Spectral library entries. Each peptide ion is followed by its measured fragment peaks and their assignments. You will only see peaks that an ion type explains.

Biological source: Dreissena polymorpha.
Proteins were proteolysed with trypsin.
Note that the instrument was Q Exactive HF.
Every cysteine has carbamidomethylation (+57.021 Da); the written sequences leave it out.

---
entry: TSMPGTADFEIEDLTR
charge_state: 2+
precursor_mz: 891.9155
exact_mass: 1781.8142
peaks:
  155.082: 27  # PG internal
  159.076: 10  # GT internal
  161.092: 9  # a2
  171.077: 10  # b2-H2O
  175.119: 60  # y1
  187.072: 6  # AD internal
  189.087: 23  # b2
  201.123: 17  # DL-CO internal
  229.118: 31  # DL internal
  238.118: 16  # PGT-H2O internal
  245.077: 15  # ED internal
  256.129: 26  # PGT internal
  276.167: 7  # y2
  302.118: 14  # b3-H2O
  327.166: 12  # PGTA internal
  389.251: 36  # y3
  442.194: 37  # PGTAD internal
  504.280: 16  # y4
  633.322: 34  # y5
  723.349: 25  # y13-H2O^2+
  732.355: 71  # y13^2+
  746.405: 35  # y6
  797.877: 7  # y14^2+
  875.447: 41  # y7
  1022.516: 82  # y8
  1137.540: 64  # y9
  1208.575: 54  # y10
  1309.631: 27  # y11
  1366.651: 55  # y12
  1445.692: 7  # y13-H2O
  1463.701: 100  # y13
Assignment confidence: very high, 99%

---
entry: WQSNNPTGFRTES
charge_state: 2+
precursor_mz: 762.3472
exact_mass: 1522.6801
peaks:
  120.081: 7  # F immonium
  159.092: 100  # W immonium
  298.118: 32  # b2-NH3
  315.146: 33  # b2
  492.237: 6  # y4
  639.311: 6  # y5
  696.332: 18  # y6
  797.382: 9  # y7
  894.430: 79  # y8
  1008.470: 20  # y9
  1122.528: 11  # y10
  1192.521: 9  # y11-NH3
  1209.546: 79  # y11
  1320.571: 16  # y12-NH3
Assignment confidence: very high, 99%

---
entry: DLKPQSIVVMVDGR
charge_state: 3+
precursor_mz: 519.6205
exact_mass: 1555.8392
peaks:
  158.092: 7  # y1-NH3
  175.119: 13  # y1
  201.123: 24  # a2
  215.114: 8  # y2-NH3
  229.118: 10  # b2
  232.140: 100  # y2
  289.141: 2  # y5^2+
  295.139: 8  # PQS-H2O internal
  313.150: 12  # PQS internal
  326.176: 2  # b6-H2O^2+
  330.140: 6  # y3-NH3
  330.182: 5  # VVM internal
  335.182: 2  # b6^2+
  347.167: 18  # y3
  426.236: 15  # PQSI internal
  429.210: 2  # y4-NH3
  441.245: 3  # KPQS internal
  446.236: 33  # y4
  525.302: 5  # PQSIV internal
  577.276: 59  # y5
  582.325: 6  # b5
  651.346: 17  # b6-H2O
  669.358: 24  # b6
  676.345: 50  # y6
  775.412: 29  # y7
  782.441: 18  # b7
  881.510: 8  # b8
Assignment confidence: very high, 99%

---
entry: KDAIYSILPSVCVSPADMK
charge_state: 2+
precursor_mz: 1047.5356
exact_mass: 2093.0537
peaks:
  147.112: 4  # y1
  185.092: 2  # PS internal
  201.123: 3  # SI internal
  226.119: 9  # b2-H2O
  244.129: 21  # b2
  278.153: 16  # y2
  284.123: 9  # PAD internal
  284.158: 2  # PSV internal
  297.155: 5  # b3-H2O
  298.141: 3  # b3-NH3
  300.157: 7  # DAI internal
  315.166: 8  # b3
  346.176: 4  # IYS-H2O internal
  364.185: 3  # IYS internal
  371.156: 4  # SPAD internal
  393.179: 2  # y3
  400.256: 15  # a4
  410.238: 4  # b4-H2O
  415.163: 2  # PADM internal
  428.251: 13  # b4
  435.224: 2  # AIYS internal
  444.188: 5  # PSVC internal
  477.268: 2  # IYSI internal
  543.259: 11  # y5-H2O
  561.270: 44  # y5
  563.319: 11  # a5
  573.298: 2  # b5-H2O
  591.314: 9  # b5
  630.289: 13  # y6-H2O
  648.302: 31  # y6
  660.332: 5  # b6-H2O
  678.343: 12  # b6
  747.367: 8  # y7
  763.436: 10  # a7
  773.423: 10  # b7-H2O
  774.405: 4  # b7-NH3
  791.430: 27  # b7
  876.520: 8  # a8
  904.517: 29  # b8
  907.401: 16  # y8
  1006.470: 4  # y9
  1093.500: 6  # y10
  1172.546: 7  # y11-H2O
  1187.656: 4  # b11
  1190.554: 100  # y11
  1303.636: 33  # y12
  1416.724: 8  # y13
  1503.747: 19  # y14
  1666.816: 16  # y15
Assignment confidence: very high, 99%

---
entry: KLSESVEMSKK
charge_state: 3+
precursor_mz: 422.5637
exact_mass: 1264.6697
peaks:
  102.055: 27  # E immonium
  104.053: 5  # M immonium
  129.102: 100  # y1-H2O
  130.086: 5  # y1-NH3
  147.113: 15  # y1
  189.087: 5  # SE-CO internal
  198.123: 4  # SK-H2O internal
  201.123: 3  # LS internal
  216.133: 29  # SK internal
  217.082: 4  # SE internal
  242.186: 5  # b2
  275.208: 10  # y2
  302.658: 14  # y5-H2O^2+
  304.112: 5  # SES internal
  362.239: 20  # y3
  458.261: 3  # b4
  493.283: 23  # y4
  517.300: 5  # a5
  527.281: 14  # b5-H2O
  528.270: 3  # b5-NH3
  545.292: 13  # b5
  604.311: 12  # y5-H2O
  622.324: 20  # y5
Assignment confidence: very high, 99%